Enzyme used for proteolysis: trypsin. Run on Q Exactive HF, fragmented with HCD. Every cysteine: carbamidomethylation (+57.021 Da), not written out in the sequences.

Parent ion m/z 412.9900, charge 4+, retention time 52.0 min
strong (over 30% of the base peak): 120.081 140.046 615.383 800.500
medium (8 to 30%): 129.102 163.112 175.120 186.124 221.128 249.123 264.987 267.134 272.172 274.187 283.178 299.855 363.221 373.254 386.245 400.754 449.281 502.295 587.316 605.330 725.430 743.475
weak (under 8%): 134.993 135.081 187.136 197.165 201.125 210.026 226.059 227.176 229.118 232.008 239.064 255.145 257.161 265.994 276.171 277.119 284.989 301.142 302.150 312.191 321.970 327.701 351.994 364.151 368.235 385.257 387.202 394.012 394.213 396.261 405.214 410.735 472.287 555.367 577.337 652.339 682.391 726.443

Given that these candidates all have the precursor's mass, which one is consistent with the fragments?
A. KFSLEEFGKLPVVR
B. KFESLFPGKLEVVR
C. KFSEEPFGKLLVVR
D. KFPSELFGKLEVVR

Candidate B, KFESLFPGKLEVVR. Matched b and y ions by option: 5 for A, 13 for B, 4 for C and 9 for D.

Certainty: secure
Fragment annotation: 120.081 = immonium F; 175.120 = y(1); 186.124 = int. GK; 201.125 = int. SL; 229.118 = int. EV; 249.123 = int. FE-CO; 257.161 = y(2)-NH3; 274.187 = y(2); 276.171 = b(2); 277.119 = int. FE; 283.178 = int. PGK; 299.855 = y(8) 3+; 302.150 = int. FPG; 364.151 = int. FES; 373.254 = y(3); 387.202 = b(3)-H2O; 396.261 = int. PGKL; 400.754 = y(7) 2+; 405.214 = b(3); 449.281 = y(8) 2+; 502.295 = y(4); 577.337 = a(5); 587.316 = b(5)-H2O; 605.330 = b(5); 615.383 = y(5); 726.443 = y(6)-NH3; 743.475 = y(6); 800.500 = y(7)